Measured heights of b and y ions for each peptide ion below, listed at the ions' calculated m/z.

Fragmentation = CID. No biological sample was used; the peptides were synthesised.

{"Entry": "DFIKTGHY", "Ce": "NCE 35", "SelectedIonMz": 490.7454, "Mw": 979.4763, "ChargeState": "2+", "data": [[263.103, 55.0, "b2"], [319.140, 12.0, "y2"], [331.679, 4.0, "b6++"], [359.698, 26.0, "y6++"], [376.187, 17.0, "b3"], [433.232, 62.0, "y7++"], [477.209, 29.0, "y4"], [504.282, 2.0, "b4"], [605.304, 3.0, "y5"], [605.329, 100.0, "b5"], [662.351, 4.0, "b6"], [718.388, 81.0, "y6"], [799.410, 25.0, "b7"]]}

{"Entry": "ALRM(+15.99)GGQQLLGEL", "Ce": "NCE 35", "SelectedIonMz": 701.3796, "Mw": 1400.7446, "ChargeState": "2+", "data": [[318.166, 5.7, "y3"], [341.230, 2.9, "b3"], [429.716, 2.9, "b8++"], [431.250, 11.4, "y4"], [486.258, 25.7, "b9++"], [488.265, 2.9, "b4"], [542.800, 28.6, "b10++"], [544.334, 11.4, "y5"], [545.286, 5.7, "b5"], [571.311, 20.0, "b11++"], [602.308, 31.4, "b6"], [609.319, 5.7, "y11++"], [635.832, 100.0, "b12++"], [672.393, 20.0, "y6"], [730.366, 8.6, "b7"], [858.425, 17.1, "b8"], [971.509, 31.4, "b9"], [1061.530, 2.9, "y10"], [1084.593, 37.1, "b10"], [1141.615, 8.6, "b11"]]}

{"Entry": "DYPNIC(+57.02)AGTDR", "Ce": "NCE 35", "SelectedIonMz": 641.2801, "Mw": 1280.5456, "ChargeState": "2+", "data": [[279.098, 1.1, "b2"], [448.215, 3.3, "y4"], [502.235, 100.0, "y9++"], [519.252, 6.7, "y5"], [583.767, 2.2, "y10++"], [603.277, 5.6, "b5"], [679.283, 11.1, "y6"], [763.308, 2.2, "b6"], [792.367, 2.2, "y7"], [834.345, 2.2, "b7"], [906.410, 1.1, "y8"], [1003.463, 10.0, "y9"], [1107.441, 3.3, "b10"]]}

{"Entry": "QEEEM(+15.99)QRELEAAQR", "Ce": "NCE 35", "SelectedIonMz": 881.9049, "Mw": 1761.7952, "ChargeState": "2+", "data": [[445.252, 88.9, "y4"], [624.312, 33.3, "y10++"], [687.378, 22.2, "y6"], [688.833, 33.3, "y11++"], [753.354, 100.0, "y12++"], [1318.558, 33.3, "b10"]]}

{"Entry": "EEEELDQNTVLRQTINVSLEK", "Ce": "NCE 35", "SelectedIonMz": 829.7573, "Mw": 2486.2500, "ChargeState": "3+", "data": [[259.092, 6.0, "b2"], [388.135, 2.0, "b3"], [389.239, 1.0, "y3"], [401.737, 1.0, "y7++"], [476.271, 5.0, "y4"], [516.290, 1.0, "y9++"], [517.178, 2.0, "b4"], [575.340, 2.0, "y5"], [630.262, 3.0, "b5"], [689.383, 15.0, "y6"], [700.417, 15.0, "y12++"], [728.849, 4.0, "b12++"], [745.289, 4.0, "b6"], [750.941, 12.0, "y13++"], [792.879, 2.0, "b13++"], [802.467, 22.0, "y7"], [807.962, 33.0, "y14++"], [843.402, 1.0, "b14++"], [871.992, 28.0, "y15++"], [873.347, 7.0, "b7"], [899.945, 2.0, "b15++"], [903.515, 9.0, "y8"], [929.505, 100.0, "y16++"], [956.966, 2.0, "b16++"], [986.047, 56.0, "y17++"], [987.390, 10.0, "b8"], [1006.500, 4.0, "b17++"], [1031.573, 7.0, "y9"], [1050.016, 2.0, "b18++"], [1050.568, 21.0, "y18++"], [1088.438, 1.0, "b9"], [1106.558, 4.0, "b19++"], [1115.090, 30.0, "y19++"], [1171.079, 3.0, "b20++"], [1179.611, 1.0, "y20++"], [1187.506, 1.0, "b10"], [1300.590, 1.0, "b11"]]}